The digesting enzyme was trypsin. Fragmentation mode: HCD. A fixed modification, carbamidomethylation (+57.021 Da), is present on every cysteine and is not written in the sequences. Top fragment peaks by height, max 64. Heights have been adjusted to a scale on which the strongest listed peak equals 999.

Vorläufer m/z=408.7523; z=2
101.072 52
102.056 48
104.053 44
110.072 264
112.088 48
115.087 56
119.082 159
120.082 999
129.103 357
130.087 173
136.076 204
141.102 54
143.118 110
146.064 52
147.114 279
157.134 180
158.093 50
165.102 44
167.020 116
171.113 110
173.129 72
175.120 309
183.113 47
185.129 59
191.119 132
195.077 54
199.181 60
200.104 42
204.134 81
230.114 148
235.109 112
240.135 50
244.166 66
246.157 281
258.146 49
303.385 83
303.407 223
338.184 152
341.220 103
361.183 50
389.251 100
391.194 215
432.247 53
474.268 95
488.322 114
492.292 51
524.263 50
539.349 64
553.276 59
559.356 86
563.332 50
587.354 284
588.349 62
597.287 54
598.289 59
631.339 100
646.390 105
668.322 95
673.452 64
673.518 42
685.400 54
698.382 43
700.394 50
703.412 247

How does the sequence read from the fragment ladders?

The neutral mass of the precursor (m/z 408.7523, 2+) is 815.490 Da.

y series (read from the C-terminus; start 19.018, water plus a proton):
y1 175.120: +156.102 = R
y3 389.251: +214.131 = a gap that may be L/I + T (this step gives no order)
y4 488.322: +99.071 = V
y5 559.356: +71.034 = A
y6 646.390: +87.034 = S
y7 703.412: +57.022 = G
Subtract the last y ion from the whole peptide (MH+): 113.09 = L/I

The b-ion series, read from the N-terminus, with a start of 1.007 (one proton):
b2 171.113: +170.106 = a gap that may be A + V, or G + L/I (this step gives no order)
b3 258.146: +87.033 = S

Together the steps give LGSAV[214.131 Da]R, with each open stretch written as its mass. Mass does not tell L from I, so L stands for either.

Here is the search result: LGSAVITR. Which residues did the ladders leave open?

IT accounts for the 214.131 gap (calc. 214.132).
Whole peptide: calculated 815.487 Da, measured 815.490.

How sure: confident
Explained peaks:
imm(R-17)	112.088
a2	143.118
y1-17	158.093
b2	171.113
y1	175.120
b3-18	240.135
b3	258.146
y3	389.251
y4	488.322
y5	559.356
y6	646.390
y7-18	685.400
y7	703.412